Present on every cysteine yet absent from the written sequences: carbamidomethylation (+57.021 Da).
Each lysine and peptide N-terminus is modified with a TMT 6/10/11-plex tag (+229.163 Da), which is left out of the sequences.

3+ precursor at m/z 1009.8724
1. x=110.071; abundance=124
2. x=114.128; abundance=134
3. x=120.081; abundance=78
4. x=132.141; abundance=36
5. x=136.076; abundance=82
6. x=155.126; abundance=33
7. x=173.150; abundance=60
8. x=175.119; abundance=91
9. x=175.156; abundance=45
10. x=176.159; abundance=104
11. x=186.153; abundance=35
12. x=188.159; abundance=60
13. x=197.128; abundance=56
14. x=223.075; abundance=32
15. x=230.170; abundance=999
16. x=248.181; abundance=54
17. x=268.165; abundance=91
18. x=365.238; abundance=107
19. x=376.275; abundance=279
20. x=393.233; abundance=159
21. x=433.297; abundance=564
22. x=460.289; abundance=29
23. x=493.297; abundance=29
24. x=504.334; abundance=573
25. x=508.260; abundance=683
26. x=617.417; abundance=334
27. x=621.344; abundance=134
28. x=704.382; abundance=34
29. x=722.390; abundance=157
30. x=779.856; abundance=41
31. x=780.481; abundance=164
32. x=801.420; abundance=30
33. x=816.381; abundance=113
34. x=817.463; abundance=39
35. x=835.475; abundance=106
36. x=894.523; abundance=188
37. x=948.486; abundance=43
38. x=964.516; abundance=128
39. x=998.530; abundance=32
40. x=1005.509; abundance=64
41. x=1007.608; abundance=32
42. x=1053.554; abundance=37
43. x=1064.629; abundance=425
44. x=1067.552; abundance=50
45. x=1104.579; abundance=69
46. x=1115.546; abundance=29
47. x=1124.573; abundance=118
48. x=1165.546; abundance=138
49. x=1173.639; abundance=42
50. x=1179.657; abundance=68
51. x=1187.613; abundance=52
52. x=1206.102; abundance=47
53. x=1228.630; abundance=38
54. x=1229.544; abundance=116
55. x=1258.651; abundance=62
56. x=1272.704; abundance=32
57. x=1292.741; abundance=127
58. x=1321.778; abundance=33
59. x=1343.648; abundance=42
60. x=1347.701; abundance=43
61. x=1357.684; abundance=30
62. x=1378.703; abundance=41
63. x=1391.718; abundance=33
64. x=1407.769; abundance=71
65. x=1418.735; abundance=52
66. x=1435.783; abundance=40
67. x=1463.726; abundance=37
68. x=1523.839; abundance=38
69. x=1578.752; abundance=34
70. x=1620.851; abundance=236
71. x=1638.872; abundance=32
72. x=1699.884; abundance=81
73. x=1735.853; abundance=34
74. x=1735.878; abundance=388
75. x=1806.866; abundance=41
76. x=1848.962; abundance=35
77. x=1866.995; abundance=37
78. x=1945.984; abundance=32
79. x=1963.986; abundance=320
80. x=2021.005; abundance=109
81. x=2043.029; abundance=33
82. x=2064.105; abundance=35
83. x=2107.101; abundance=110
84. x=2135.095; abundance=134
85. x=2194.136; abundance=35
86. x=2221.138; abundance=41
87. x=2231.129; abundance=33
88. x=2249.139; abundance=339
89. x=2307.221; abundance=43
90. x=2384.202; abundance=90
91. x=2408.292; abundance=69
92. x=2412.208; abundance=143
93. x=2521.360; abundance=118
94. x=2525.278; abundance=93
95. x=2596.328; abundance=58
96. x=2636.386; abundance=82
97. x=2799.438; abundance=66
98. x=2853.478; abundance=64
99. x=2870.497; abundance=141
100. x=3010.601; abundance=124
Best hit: YDITIEKDSDD(-h2o)LDGLNYLAGK
Posterior probability: 0.65
Runners-up: YDITIEKDSD(-h2o)DLDGLNYLAGK, 0.20; other, 0.15
Taxon: Staphylococcus aureus
Measured neutral mass: 3026.595 Da
Peaks accounted for (first sequence): tag ion 230.170, b2+ 508.260, y3+ 504.334, y2+ 433.297, y8+ 1064.629, b11+ 1735.878, y4+ 617.417, b13+ 1963.986, y1+ 376.275, b10-H2O+ 1620.851, y6+ 894.523, y5+ 780.481, b1+ 393.233, b4+ 722.390, b3+ 621.344, b6+ 964.516, y10+ 1292.741, b16++ 1124.573, b14+ 2021.005, a1+ 365.238, b5+ 835.475, imm(Y) 136.076, y9+ 1179.657, b15++ 1067.552, b17++ 1206.102, b5-H2O+ 817.463, b9+ 1523.839, y15+ 2064.105, b12+ 1848.962, b4-H2O+ 704.382, b7+ 1321.778, b13-H2O+ 1945.984, y7+ 1007.608, b10+ 1638.872

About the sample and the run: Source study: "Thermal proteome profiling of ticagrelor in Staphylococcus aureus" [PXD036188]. The sample derives from Staphylococcus aureus. Sample conditions: tmt mix: ticagrelor doses and temperatures (2D thermal proteome profiling). Digest: trypsin. Spectra were acquired on Q Exactive.